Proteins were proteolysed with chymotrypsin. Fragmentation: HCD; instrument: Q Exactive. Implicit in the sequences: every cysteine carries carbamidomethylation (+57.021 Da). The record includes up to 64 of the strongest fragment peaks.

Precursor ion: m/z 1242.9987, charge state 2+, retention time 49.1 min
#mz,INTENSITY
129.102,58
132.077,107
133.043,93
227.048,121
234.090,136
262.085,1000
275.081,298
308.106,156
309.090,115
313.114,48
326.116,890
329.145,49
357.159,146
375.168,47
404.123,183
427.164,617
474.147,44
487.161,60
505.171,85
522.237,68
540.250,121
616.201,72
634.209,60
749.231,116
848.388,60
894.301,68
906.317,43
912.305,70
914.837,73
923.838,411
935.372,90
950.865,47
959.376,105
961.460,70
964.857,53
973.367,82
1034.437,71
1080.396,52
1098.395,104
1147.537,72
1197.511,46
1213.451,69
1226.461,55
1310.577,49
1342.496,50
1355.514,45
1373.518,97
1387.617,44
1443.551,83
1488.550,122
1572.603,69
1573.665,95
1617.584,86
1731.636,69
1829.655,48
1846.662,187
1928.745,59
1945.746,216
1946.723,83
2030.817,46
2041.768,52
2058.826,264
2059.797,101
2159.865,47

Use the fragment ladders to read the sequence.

Precursor at m/z 1242.9987 and 2+, hence neutral mass 2483.983 Da.

The y series is read from the C-terminus and starts from water plus a proton (19.018):
y2 326.116: +307.098 = a gap that fits C(+57.02) + F (order open)
y3 427.164: +101.048 = T
y4 540.250: +113.086 = L/I
y(n) 1387.617: +847.367 = a stretch that the mass alone does not identify
y(n) 1573.665: +186.048 = a gap that fits A + D, or E + G (order open)
From the final y ion to the whole peptide (MH+): 911.33 = a stretch that the mass alone does not identify

Take a proton (1.007) as the start and read the b series from the N-terminus:
b2 275.081: +274.074 = a gap that fits C(+57.02) + N (order open)
b3 404.123: +129.042 = E
b4 505.171: +101.048 = T
b5 634.209: +129.038 = E
b6 749.231: +115.022 = D
b7 912.305: +163.074 = Y
b(n) 1226.461: +314.156 = a gap that fits K + W, or Q + W (order open)
b(n) 1373.518: +147.057 = F
b(n) 1488.550: +115.032 = D
b(n) 1617.584: +129.034 = E
b(n) 1731.636: +114.052 = N
b(n) 1846.662: +115.026 = D
b(n) 1945.746: +99.084 = V
b(n) 2058.826: +113.080 = L/I
b(n) 2159.865: +101.039 = T
From the last b ion to the whole peptide (MH+ - H2O): 307.11 = a gap that fits C(+57.02) + F (order open)

The complement of y 1387.617 lies 128.08 from b 1226.461: K

Result: [gap 274.074]ETEDY[gap 186.048]KFDENDVLT[gap 307.098], incomplete where a mass is shown. Leu and Ile weigh the same, so both are written L.

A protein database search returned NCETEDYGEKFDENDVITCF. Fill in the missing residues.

274.074: NC[Carbamidomethyl], 274.074 by calculation
186.048: GE, 186.064 by calculation
307.098: C[Carbamidomethyl]F, 307.099 by calculation
Whole peptide: calculated 2483.973 Da, measured 2483.983.

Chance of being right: 99%
Explained peaks:
imm. C(cam) 133.043
internal TC-CO 234.090
internal TC 262.085
b2 275.081
y2-H2O 308.106
y2 326.116
internal NDV 329.145
internal ITC-H2O 357.159
internal ITC 375.168
b3 404.123
y3 427.164
internal DEND 474.147
b4-H2O 487.161
b4 505.171
y4-H2O 522.237
y4 540.250
b5-H2O 616.201
b5 634.209
b6 749.231
b7-H2O 894.301
b7 912.305
b15-H2O^2 914.837
b15^2 923.838
b16-NH3^2 964.857
b16^2 973.367
b10 1226.461
b11-H2O 1355.514
b11 1373.518
y11 1387.617
b12 1488.550
y13 1573.665
b13 1617.584
b14 1731.636
b15-NH3 1829.655
b15 1846.662
b16 1945.746
a17 2030.817
b17-NH3 2041.768
b17 2058.826
b18 2159.865